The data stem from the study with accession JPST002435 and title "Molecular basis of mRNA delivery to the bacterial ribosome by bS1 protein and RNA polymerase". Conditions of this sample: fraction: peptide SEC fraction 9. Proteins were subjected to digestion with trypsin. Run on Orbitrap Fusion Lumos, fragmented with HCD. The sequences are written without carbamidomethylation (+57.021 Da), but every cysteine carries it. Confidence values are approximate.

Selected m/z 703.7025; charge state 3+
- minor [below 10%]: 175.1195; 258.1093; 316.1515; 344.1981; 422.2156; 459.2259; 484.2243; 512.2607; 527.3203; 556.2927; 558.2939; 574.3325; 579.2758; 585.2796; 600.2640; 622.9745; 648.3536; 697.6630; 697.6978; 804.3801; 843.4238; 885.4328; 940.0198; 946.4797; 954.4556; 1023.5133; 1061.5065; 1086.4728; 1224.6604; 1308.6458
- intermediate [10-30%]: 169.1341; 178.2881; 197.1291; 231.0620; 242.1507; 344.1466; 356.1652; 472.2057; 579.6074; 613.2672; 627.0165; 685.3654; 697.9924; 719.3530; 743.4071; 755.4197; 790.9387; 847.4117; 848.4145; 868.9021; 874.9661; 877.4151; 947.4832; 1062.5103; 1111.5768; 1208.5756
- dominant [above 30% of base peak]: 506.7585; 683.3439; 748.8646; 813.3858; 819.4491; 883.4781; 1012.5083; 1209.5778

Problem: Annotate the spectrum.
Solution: 743.4071: y6 | 1012.5083: y9 | 506.7585: y9^2 | 1111.5768: y10 | 556.2927: y10^2 | 1224.6604: y11 | 648.3536: y12^2 | 755.4197: y14^2 | 790.9387: y15^2 | 819.4491: y16^2 | 883.4781: y17^2 | 940.0198: y18^2 | 627.0165: y18^3 | 231.0620: b2 | 344.1466: b3 | 472.2057: b4 | 600.2640: b6 | 885.4328: b9 | 874.9661: y17-NH3^2 | 316.1515: a3 | 697.6978: precursor-H2O^3

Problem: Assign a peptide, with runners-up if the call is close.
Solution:
* N[Deamidated]DLQGATLAIVPGDPDRVEK [almost certain]